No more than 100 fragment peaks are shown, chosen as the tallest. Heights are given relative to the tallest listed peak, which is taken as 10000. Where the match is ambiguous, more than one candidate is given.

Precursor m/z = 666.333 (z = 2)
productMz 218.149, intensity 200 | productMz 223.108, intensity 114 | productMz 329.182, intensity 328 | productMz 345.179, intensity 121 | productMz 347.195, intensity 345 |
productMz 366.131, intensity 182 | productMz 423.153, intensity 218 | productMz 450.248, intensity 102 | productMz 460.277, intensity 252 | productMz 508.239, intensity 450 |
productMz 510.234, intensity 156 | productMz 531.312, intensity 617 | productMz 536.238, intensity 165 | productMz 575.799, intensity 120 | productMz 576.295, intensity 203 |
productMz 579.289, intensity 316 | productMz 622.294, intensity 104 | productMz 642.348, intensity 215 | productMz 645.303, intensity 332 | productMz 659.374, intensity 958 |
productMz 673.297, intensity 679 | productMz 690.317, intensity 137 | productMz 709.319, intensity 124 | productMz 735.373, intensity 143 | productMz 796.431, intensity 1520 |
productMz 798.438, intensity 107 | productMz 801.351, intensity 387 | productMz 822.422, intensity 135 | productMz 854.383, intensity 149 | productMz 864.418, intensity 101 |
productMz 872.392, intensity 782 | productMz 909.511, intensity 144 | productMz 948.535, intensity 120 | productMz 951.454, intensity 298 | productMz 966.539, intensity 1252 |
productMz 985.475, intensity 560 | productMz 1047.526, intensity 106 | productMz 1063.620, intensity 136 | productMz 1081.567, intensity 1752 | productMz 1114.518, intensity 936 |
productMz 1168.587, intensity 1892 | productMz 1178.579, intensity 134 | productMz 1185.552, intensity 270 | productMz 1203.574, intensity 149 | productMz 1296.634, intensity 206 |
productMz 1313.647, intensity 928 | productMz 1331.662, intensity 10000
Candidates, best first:
* YSDGLHQAIEAK | 99%
Modifications: none
Formula: C58H90N16O20
Matched intensity: 88%
Bonds covered: 11 of 11
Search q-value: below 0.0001
Organism: Flavobacterium johnsoniae
Precursor neutral mass: 1330.651 Da
Stretches of unproven order: none
Annotation: 218.149 is y2 +AK; 347.195 is y3 +E; 460.277 is y4 +I; 531.312 is y5 +A; 659.374 is y6 +Q; 796.431 is y7 +H; 909.511 is y8 +L; 966.539 is y9 +G; 1081.567 is y10 +D; 1168.587 is y11 +S; 366.131 is b3 +YSD; 423.153 is b4 +G; 536.238 is b5 +L; 673.297 is b6 +H; 801.351 is b7 +Q; 872.392 is b8 +A; 985.475 is b9 +I; 1114.518 is b10 +E; 1185.552 is b11 +A; 329.182 is y3-H2O; 642.348 is y6-NH3; 948.535 is y9-H2O; 575.799 is y11-H2O++; 576.295 is y11-NH3++; 854.383 is b8-H2O; 223.108 is a2; 508.239 is a5; 645.303 is a6; 1331.662 is parent; 450.248 is internal LHQA

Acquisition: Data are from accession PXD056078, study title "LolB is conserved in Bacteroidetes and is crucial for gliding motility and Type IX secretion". Derived from Flavobacterium johnsoniae. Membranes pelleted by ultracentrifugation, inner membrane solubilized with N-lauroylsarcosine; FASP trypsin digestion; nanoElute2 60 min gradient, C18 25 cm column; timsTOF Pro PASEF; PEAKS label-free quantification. Enzyme used for proteolysis: trypsin. Acquisition was done on timsTOF Pro.